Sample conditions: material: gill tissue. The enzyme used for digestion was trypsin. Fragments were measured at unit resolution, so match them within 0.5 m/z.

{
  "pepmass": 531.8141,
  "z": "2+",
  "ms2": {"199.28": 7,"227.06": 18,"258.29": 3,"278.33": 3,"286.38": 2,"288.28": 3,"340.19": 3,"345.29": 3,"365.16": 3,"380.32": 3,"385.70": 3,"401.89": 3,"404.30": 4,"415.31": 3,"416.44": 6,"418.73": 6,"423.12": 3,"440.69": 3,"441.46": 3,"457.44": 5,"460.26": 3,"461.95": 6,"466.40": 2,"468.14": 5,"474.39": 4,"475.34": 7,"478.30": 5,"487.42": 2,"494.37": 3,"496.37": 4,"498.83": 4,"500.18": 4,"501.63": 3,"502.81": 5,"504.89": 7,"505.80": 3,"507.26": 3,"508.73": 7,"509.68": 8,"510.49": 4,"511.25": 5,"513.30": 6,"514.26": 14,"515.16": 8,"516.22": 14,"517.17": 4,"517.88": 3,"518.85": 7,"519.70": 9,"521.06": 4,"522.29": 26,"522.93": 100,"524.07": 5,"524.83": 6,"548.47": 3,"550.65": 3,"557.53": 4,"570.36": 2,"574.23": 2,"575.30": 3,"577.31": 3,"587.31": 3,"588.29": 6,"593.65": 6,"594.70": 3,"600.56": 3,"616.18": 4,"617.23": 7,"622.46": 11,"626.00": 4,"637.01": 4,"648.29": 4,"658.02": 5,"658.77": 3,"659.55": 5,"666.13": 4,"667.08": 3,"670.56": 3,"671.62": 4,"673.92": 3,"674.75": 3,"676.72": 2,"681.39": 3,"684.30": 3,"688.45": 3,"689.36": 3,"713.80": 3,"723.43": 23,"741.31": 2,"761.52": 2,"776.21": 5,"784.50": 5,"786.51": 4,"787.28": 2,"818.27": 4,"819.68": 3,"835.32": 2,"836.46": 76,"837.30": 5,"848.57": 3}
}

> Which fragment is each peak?
227.06 [b2], 340.19 [b3], 404.30 [y3], 522.93 [prec-H2O²⁺], 622.46 [y5], 723.43 [y6], 836.46 [y7], 837.30 [y7 isotope]

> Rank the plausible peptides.
LILTFAQEK (confidence 0.98)

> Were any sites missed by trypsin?
No.